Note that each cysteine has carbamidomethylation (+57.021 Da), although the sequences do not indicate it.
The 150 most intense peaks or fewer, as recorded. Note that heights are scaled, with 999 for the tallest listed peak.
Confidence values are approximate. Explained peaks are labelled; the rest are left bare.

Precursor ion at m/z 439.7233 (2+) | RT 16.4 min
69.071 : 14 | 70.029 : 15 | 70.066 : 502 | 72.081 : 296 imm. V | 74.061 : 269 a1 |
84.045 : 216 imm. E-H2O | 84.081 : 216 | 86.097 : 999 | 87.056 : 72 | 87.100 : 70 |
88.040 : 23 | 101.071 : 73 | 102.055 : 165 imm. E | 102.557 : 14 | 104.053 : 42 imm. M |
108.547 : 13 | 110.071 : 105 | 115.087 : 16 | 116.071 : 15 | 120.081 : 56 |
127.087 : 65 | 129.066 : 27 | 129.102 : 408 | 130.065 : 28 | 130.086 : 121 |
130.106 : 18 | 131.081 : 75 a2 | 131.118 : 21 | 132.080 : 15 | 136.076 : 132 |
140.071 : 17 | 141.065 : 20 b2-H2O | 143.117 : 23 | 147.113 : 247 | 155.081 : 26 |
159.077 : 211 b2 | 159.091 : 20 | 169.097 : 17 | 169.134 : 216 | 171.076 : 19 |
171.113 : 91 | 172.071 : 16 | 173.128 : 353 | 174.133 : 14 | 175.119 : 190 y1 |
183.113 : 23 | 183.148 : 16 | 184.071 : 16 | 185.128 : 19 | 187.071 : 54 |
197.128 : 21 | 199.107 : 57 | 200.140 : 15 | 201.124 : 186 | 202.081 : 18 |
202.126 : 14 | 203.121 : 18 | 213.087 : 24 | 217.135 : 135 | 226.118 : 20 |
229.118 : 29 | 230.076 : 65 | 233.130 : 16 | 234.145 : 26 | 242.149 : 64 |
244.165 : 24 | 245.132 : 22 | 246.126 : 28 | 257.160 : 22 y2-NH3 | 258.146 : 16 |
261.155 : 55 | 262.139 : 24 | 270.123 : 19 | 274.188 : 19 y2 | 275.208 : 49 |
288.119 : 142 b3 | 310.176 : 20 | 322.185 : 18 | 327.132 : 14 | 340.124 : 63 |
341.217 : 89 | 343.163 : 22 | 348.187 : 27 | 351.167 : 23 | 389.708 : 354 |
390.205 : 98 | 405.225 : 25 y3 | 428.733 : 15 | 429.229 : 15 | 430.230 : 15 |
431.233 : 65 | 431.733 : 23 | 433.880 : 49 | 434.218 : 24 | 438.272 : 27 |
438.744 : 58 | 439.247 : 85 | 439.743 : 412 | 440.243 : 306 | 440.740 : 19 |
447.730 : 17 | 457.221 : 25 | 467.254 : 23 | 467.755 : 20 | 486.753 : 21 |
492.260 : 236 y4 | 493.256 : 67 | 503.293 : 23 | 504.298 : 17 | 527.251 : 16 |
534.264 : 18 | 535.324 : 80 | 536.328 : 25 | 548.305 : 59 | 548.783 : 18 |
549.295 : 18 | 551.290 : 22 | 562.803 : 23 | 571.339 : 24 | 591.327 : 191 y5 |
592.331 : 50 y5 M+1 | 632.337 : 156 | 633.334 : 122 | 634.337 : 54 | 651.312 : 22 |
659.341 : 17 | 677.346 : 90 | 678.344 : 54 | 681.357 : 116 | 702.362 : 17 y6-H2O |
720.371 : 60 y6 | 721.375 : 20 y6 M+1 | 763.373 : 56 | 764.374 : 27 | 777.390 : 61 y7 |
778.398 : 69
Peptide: TGEVSMVR
Match probability: 0.99
PTMs: none; Elemental formula: C35H63N11O13S; Calculated monoisotopic mass: 877.4328 Da; Intensity explained: 22%; Order not fixed by the main ion series: none

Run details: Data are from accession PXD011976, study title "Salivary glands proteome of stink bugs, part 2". Sample species: Nezara viridula. Conditions of this sample: material: salivary glands; sex and stage: mature female; extract: soluble protein extract, trypsin digest. Peptides were produced with trypsin as the protease. MS used: Q Exactive Plus.